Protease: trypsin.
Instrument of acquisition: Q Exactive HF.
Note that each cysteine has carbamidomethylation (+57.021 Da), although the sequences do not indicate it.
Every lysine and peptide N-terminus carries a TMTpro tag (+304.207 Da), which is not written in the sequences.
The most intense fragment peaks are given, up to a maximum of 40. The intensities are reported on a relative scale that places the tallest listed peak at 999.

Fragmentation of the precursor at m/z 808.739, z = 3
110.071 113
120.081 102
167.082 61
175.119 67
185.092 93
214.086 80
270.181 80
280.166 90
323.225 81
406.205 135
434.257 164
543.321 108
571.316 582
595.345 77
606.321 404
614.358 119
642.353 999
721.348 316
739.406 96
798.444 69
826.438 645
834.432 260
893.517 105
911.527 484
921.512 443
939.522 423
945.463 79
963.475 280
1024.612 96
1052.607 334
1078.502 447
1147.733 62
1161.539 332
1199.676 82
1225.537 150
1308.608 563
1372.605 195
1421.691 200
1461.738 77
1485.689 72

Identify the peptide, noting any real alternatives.
* EHAPSIIFM(+15.99)DEIDSIGSSR (confidence 0.99)

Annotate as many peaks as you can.
y1 = 175.119, y4 = 406.205, y6 = 606.321, y7 = 721.348, y8 = 834.432, y9 = 963.475, y10 = 1078.502, y11 = 1225.537, y12 = 1372.605, y13 = 1485.689, b1 = 434.257, b2 = 571.316, b3 = 642.353, b4 = 739.406, b5 = 826.438, b6 = 939.522, b7 = 1052.607, b8 = 1199.676, b10 = 1461.738, y9-H2O = 945.463, y11-CH4SO = 1161.539, y12-CH4SO = 1308.608, y13-CH4SO = 1421.691, b6-H2O = 921.512, a2 = 543.321, a3 = 614.358, a5 = 798.444, a6 = 911.527, a7 = 1024.612, internal PS-H2O = 167.082, internal PS = 185.092, immonium H = 110.071, immonium F = 120.081

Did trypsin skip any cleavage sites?
Zero missed sites.